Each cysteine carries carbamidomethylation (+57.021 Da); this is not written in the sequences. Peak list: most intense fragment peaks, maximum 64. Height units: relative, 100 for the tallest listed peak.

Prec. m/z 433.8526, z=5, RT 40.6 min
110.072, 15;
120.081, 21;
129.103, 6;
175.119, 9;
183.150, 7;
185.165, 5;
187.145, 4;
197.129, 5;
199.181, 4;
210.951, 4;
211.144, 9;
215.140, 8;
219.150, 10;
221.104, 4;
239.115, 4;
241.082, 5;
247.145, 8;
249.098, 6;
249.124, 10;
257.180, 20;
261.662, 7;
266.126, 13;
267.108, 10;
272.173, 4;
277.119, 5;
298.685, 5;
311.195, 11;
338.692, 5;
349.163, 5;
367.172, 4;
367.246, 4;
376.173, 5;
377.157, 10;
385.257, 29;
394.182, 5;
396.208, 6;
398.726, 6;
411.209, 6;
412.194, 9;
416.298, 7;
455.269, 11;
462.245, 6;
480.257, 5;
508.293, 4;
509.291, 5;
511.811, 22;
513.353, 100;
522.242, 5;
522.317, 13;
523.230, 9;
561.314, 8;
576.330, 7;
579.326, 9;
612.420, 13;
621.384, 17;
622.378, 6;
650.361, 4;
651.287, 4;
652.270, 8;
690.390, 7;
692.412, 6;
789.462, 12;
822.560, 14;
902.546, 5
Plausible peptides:
1. HQQQELVGAHTIPLVPLRK via the M+1 peak, probability 50%
2. HQQQ[Deamidated]ELVGAHTIPLVPLRK, probability 35%
3. HQQ[Deamidated]QELVGAHTIPLVPLRK, probability 5%
Source protein: Protein FAM43A (FAM43A, Q8N2R8)
Protein positions: 210-228
Species: Homo sapiens
Observed mass: 2164.227 Da (M+1 peak)
Peak annotations, assuming the first: 416.298 = y(3), 513.353 = y(4), 257.180 = y(4)++, 612.420 = y(5), 822.560 = y(7), 266.126 = b(2), 394.182 = b(3), 522.242 = b(4), 651.287 = b(5), 129.103 = y(1)-H2O, 249.098 = b(2)-NH3, 376.173 = b(3)-H2O, 377.157 = b(3)-NH3, 367.172 = int(GAHT), 367.246 = int(PLR), 110.072 = Imm-H

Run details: The sample material stems from Homo sapiens. The digestion used trypsin. The data were collected using HCD fragmentation.